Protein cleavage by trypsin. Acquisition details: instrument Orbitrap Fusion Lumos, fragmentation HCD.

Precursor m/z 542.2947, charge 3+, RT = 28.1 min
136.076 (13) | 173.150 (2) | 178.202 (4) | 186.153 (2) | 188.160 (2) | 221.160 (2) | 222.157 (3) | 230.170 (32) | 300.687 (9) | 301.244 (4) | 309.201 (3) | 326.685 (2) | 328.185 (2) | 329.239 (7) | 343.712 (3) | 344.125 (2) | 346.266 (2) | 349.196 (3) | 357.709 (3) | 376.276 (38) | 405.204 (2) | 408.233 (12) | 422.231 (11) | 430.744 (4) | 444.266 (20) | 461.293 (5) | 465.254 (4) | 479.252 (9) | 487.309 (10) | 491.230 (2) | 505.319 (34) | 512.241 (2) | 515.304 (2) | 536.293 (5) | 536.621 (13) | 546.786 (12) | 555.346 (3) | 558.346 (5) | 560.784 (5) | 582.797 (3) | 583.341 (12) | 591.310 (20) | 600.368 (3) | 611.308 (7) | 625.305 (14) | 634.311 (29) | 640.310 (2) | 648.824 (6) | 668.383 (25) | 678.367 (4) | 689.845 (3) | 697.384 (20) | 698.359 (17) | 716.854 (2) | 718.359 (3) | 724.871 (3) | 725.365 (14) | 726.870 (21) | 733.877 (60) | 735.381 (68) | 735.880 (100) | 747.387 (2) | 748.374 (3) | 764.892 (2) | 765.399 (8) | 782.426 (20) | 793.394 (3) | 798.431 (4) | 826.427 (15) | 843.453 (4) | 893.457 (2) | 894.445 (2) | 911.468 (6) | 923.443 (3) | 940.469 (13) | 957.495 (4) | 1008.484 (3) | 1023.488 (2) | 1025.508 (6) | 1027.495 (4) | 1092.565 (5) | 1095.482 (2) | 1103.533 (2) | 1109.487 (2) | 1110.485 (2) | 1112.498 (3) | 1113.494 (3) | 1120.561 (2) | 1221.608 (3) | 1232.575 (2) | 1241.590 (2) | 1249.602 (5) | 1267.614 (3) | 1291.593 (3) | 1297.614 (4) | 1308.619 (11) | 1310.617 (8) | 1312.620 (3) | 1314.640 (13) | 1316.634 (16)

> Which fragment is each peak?
y1 = 376.276 | y2 = 505.319 | y3 = 668.383 | y4 = 782.426 | y5 = 911.468 | y6 = 1025.508 | y7²⁺ = 591.310 | y8²⁺ = 648.824 | b1 = 329.239 | b2 = 444.266 | b3 = 600.368 | b3²⁺ = 300.687 | b4²⁺ = 357.709 | b5 = 843.453 | b5²⁺ = 422.231 | b6 = 957.495 | b6²⁺ = 479.252 | b7 = 1120.561 | b7²⁺ = 560.784 | b8 = 1249.602 | b8²⁺ = 625.305 | y2-H2O = 487.309 | y4-NH3 = 765.399 | y5-H2O = 893.457 | y5-NH3 = 894.445 | y6-NH3 = 1008.484 | y7-NH3²⁺ = 582.797 | y8-NH3²⁺ = 640.310 | b3-NH3 = 583.341 | b4-NH3 = 697.384 | b4-NH3²⁺ = 349.196 | b5-NH3 = 826.427 | b6-NH3 = 940.469 | b7-NH3 = 1103.533 | b8-NH3 = 1232.575 | a1 = 301.244 | a7 = 1092.565 | a8 = 1221.608 | precursor-H2O³⁺ = 536.293 | precursor-NH3³⁺ = 536.621 | immonium Y = 136.076 | intact tag = 230.170

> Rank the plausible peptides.
[TMT6plex]-VDRNENYEK[TMT6plex], probability 99%

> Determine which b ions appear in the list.
b1, b2, b3, b4, b5, b6, b7 and b8.

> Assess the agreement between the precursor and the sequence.
The theoretical value, m/z 542.2947, yields a relative error of 0.0 ppm.